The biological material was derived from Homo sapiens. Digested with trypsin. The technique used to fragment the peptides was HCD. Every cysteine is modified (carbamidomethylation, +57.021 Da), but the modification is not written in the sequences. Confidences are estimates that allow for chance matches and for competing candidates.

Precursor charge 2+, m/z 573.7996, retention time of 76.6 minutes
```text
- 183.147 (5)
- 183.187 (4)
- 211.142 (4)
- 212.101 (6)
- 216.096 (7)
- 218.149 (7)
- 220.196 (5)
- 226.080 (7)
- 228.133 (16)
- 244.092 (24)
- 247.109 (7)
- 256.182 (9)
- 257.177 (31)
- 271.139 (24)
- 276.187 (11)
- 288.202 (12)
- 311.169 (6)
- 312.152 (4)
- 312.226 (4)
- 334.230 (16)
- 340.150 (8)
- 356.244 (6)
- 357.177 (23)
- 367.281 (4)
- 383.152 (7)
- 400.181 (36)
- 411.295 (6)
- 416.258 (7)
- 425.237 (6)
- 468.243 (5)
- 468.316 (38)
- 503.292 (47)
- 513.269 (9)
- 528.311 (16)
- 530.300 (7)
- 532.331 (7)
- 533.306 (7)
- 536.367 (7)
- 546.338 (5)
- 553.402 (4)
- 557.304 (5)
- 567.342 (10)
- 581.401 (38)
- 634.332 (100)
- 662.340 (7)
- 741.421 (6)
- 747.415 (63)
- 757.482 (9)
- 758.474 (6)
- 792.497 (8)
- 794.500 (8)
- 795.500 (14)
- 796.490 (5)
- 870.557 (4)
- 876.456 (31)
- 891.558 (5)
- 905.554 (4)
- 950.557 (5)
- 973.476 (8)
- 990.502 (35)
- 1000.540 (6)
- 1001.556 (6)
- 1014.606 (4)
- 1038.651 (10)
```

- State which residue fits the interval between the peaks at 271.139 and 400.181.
  Between the peaks lies a gap of 129.042, matching glutamate (E), for which the residue mass is 129.043.

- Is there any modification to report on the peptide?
  Yes. On the peptide: carbamylation on the N-terminus.

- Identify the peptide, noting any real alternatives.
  {"(carb)-LNELMSQIR": "99%"}

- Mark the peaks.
  - 216.096: int. SQ
- 226.080: int. NE-H2O
- 244.092: int. NE
- 271.139: b2+
- 288.202: y2+
- 357.177: int. NEL
- 383.152: b3-NH3+
- 400.181: b3+
- 416.258: y3+
- 503.292: y4+
- 513.269: b4+
- 634.332: y5+
- 747.415: y6+
- 876.456: y7+
- 973.476: y8-NH3+
- 990.502: y8+

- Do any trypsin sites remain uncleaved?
  No missed sites.

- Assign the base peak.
  The ion y5+ accounts for m/z 634.332: the last 5 residues (MSQIR), charge 1+.